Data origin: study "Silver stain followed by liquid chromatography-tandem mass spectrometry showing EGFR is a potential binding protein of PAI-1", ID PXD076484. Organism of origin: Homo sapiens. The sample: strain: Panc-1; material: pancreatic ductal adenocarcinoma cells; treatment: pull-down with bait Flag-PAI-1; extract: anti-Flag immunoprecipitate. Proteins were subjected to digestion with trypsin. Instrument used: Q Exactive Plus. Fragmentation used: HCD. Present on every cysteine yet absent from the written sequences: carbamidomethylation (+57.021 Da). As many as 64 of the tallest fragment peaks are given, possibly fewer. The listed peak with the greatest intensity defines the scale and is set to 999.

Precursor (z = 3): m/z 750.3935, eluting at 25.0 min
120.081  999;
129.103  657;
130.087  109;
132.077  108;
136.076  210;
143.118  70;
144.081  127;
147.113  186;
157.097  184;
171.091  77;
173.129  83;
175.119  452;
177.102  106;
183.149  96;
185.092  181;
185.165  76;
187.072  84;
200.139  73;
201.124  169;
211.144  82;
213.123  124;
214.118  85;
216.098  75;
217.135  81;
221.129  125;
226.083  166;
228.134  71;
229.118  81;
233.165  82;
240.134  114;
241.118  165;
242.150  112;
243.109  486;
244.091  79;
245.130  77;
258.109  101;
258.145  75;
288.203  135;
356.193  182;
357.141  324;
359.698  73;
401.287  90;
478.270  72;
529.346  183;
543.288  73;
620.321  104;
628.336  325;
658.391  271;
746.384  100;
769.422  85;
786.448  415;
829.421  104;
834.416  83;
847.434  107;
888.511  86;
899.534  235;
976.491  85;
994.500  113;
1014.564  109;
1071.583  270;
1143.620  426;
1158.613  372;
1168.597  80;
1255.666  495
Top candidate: GFKEQGVTFPSGDIQEQLIR
Confidence in the match: 99%
PTMs: none
Formula: C100H157N27O32
Error: +4.4 ppm
Share of listed intensity explained: 65%
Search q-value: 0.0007
Protein match: Fatty acid synthase (FASN, P49327)
Location: 255-274
Taxon: Homo sapiens
Observed mass: 2248.159 Da
Residues the ladder does not order: G1-V7
Peaks accounted for: {"F immonium": 120.081, "internal GV-28": 129.103, "internal GV": 157.097, "internal VT-28": 173.129, "y1": 175.119, "a2": 177.102, "internal PS": 185.092, "internal VT": 201.124, "internal FP-28": 217.135, "internal DI": 229.118, "internal KE-18": 240.134, "internal IQ": 242.150, "internal FP": 245.130, "internal EQ": 258.109, "internal KE": 258.145, "y2": 288.203, "internal PSGD": 357.141, "y3": 401.287, "y4": 529.346, "y11^2": 628.336, "y5": 658.391, "b7": 746.384, "y6-17": 769.422, "y6": 786.448, "b8-18": 829.421, "b8": 847.434, "y7": 899.534, "b9-18": 976.491, "b9": 994.500, "y8": 1014.564, "y9": 1071.583, "y10": 1158.613, "y11": 1255.666}